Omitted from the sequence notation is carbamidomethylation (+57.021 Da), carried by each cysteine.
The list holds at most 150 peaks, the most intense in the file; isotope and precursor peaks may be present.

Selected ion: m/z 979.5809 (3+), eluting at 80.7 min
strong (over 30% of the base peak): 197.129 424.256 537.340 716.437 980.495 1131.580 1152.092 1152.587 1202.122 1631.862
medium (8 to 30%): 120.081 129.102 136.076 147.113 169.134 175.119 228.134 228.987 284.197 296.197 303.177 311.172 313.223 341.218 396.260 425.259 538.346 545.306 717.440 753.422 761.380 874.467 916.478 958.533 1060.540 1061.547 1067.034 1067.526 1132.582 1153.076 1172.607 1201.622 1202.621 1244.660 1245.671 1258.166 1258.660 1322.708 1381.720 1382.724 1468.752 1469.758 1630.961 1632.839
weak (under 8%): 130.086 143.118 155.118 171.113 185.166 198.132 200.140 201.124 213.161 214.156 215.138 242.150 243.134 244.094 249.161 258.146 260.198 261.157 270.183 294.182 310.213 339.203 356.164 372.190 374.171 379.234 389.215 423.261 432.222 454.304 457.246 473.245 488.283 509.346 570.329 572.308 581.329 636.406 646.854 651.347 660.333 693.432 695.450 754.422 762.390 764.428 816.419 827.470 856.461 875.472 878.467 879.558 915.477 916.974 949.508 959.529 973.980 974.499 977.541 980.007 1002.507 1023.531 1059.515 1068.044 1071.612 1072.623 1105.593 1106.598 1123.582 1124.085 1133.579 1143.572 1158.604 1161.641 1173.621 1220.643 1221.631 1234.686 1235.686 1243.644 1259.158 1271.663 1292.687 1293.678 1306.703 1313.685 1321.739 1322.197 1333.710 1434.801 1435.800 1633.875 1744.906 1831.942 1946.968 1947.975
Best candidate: GILIGIGALAVASAVPVISYLNQPPVYIK
How sure: 0.90
Chemical formula: C140H230N32O36; Theoretical neutral mass: 2935.7151 Da; Explained intensity: 12%
Matched peaks:
y1 147.113
y2 260.198
y3 423.261
y6 716.437
y8 958.533
y9 1071.612
y10 1234.686
y12 1434.801
b2 171.113
b3 284.197
b5 454.304
b8 695.450
b10 879.558
y1-H2O 129.102
y1-NH3 130.086
y7-NH3 827.470
a2 143.118
Imm-Y 136.076
y6 isotope 717.440
y8 isotope 959.529
y9 isotope 1072.623
y10 isotope 1235.686
y12 isotope 1435.800

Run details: Proteolysis: trypsin. Note that the data were acquired on Orbitrap Exploris 480 with HCD fragmentation.